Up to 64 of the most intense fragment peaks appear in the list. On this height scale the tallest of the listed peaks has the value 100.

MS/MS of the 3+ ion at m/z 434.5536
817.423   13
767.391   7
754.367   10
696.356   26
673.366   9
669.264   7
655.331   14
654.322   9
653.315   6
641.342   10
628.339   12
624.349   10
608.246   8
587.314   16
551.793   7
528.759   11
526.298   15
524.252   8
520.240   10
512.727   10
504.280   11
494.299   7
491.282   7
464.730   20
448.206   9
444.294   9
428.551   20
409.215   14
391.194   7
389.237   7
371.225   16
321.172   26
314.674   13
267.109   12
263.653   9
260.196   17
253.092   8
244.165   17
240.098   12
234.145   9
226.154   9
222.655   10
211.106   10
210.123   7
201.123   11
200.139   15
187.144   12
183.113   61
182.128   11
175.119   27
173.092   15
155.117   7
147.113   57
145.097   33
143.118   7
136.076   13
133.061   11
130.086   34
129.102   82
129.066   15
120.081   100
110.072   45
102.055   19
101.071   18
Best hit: QVEQGSFHELK
Estimated probability: 99%
Not ruled out: none close
Modified residues: none; Monoisotopic mass: 1300.6412 Da; Precursor mass error: -1.7 ppm; Share of listed intensity explained: 52%; Backbone bonds with an ion: 6 of 10
Identified fragments:
mz,ion
120.08,imm. F
129.10,y1-H2O
147.11,y1
110.07,imm. H
130.09,y1-NH3
464.73,y8-NH3^2
428.55,precursor-H2O^3
102.06,imm. E
101.07,a1
260.20,y2
371.23,y3-H2O
526.30,y4
200.14,a2
409.22,y7^2
817.42,y7
267.11,int(HE)
528.76,y9-H2O^2
211.11,b2-NH3
512.73,b9-H2O^2
673.37,y5
448.21,b8-H2O^2
263.65,y4^2
524.25,b5-H2O
210.12,b2-H2O
389.24,y3

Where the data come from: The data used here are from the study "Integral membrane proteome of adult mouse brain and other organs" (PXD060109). The biological material was derived from Mus musculus. Sample details: genotype: wild type; material: bladder; extract: integral membrane fraction (carbonate-extracted); time: adult. Peptides were generated by digestion with trypsin.